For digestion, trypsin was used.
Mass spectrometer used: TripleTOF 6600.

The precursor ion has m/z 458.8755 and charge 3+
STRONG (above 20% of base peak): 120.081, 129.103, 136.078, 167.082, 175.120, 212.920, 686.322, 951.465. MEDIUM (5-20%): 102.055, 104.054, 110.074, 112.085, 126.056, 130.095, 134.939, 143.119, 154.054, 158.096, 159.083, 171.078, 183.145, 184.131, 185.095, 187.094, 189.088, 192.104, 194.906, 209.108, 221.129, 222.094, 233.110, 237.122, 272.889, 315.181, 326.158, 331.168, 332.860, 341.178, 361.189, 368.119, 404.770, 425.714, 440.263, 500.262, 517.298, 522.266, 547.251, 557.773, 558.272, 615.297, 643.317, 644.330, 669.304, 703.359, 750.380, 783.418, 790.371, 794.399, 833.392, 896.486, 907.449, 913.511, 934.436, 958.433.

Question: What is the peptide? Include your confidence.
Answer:
* EMYTFADRGER 0.99

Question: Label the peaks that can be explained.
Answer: y1 (175.12), y3 (361.19), y4 (517.30), y6 (703.36), y7^2 (425.71), y8 (951.47), y9^2 (557.77), y1-NH3 (158.10), y4-NH3 (500.26), y5-NH3 (615.30), y6-NH3 (686.32), y7-NH3 (833.39), y8-NH3 (934.44), a1 (102.06), imm M (104.05), imm F (120.08), imm Y (136.08)

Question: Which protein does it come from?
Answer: Histidine--tRNA ligase (hisS, Q8NQ07), residues 75 to 85.

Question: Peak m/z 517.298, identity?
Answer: The peak at m/z 517.298 belongs to y4, i.e. the last 4 residues (RGER), charge 1+.

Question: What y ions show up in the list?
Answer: y1, y3, y4, y6, y7, y8 and y9.